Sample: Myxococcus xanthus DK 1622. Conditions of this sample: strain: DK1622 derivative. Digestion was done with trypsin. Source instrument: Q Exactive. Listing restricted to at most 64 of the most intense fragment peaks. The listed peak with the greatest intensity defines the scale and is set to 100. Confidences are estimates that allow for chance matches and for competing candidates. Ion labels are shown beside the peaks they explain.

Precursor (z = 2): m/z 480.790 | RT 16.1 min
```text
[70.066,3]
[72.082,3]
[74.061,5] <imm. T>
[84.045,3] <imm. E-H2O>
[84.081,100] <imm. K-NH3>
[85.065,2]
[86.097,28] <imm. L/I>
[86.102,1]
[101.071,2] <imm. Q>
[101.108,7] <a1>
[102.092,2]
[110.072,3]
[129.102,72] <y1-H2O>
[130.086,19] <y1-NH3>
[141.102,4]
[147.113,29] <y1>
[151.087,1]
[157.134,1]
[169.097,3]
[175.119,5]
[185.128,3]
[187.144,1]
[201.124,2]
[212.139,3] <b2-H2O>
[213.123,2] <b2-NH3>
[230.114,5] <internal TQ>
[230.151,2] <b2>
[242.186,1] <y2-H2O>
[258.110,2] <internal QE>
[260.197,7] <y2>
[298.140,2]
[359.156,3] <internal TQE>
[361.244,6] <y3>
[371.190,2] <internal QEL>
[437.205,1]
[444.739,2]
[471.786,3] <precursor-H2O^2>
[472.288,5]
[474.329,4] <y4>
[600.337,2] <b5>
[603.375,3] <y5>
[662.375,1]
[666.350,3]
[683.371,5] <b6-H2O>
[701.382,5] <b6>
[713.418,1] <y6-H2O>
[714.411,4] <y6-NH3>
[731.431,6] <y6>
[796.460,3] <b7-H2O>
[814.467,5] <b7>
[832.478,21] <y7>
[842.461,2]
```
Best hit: KTQELTLK
Chance of being right: 99%
PTMs: none | Monoisotopic mass: 959.5651 Da | Share of listed intensity explained: 88% | Protein match: DNA-binding response regulator (MXAN_5592, Q1D0U2) | Location: 169-176 | Protein's organism: Myxococcus xanthus